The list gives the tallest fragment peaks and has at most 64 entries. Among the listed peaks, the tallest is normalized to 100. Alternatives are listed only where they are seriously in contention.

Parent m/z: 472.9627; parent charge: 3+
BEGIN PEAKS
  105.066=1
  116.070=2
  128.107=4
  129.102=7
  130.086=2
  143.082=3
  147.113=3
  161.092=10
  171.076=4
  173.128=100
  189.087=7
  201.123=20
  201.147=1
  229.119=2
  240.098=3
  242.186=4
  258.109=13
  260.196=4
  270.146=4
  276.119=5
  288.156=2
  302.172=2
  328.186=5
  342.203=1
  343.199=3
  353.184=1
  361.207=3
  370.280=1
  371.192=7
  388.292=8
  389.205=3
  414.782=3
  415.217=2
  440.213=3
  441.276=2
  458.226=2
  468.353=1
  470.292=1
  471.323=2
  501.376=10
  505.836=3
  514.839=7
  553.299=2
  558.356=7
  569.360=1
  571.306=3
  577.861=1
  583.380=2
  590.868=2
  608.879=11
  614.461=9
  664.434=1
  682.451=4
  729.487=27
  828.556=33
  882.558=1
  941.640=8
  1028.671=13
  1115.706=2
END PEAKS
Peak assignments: y_1 +K 147.113, y_2 +L 260.196, y_3 +K 388.292, y_4 +L 501.376, y_5 +I 614.461, y_6 +D 729.487, y_7 +V 828.556, y_7²⁺ 414.782, y_8 +I 941.640, y_8²⁺ 471.323, y_9 +S 1028.671, y_9²⁺ 514.839, y_10 +S 1115.706, y_10²⁺ 558.356, y_11²⁺ +T 608.879, b_2 +SI 201.123, b_3 +T 302.172, b_4 +S 389.205, y_1-H2O 129.102, y_1-NH3 130.086, y_2-H2O 242.186, y_3-H2O 370.280, y_9-H2O²⁺ 505.836, b_4-H2O 371.192, b_5-H2O 458.226, b_6-H2O 571.306, a_2 173.128, a_4 361.207, int. TS-CO 161.092, int. TS-H2O 171.076, int. TS 189.087, int. DI 229.119, int. TSS-H2O 258.109, int. SSI-H2O 270.146, int. TSS 276.119, int. SSI 288.156, int. IVD 328.186, int. DIL 342.203, int. SIVD 415.217, int. ILKL 468.353
What it could be: {"SITSSIVDILKLK": "99%"}
Molecular formula: C64H117N15O20 | Calculated mass: 1415.8599 Da | Precursor error: +4.5 ppm | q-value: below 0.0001 | Protein: Alanine--glyoxylate transaminase (Amuc_0703, B2UQ05) | Protein's organism: Akkermansia muciniphila | Residues the ladder does not order: S1-I2

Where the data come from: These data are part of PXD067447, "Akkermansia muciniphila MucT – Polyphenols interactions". Derived from Akkermansia muciniphila ATCC BAA-835. Sample details: strain: MucT (ATCC BAA-835); material: cells; medium: basal medium; treatment: vehicle control; time: 12 h. Digestion: trypsin. Instrument and fragmentation method: Orbitrap Exploris 480, HCD.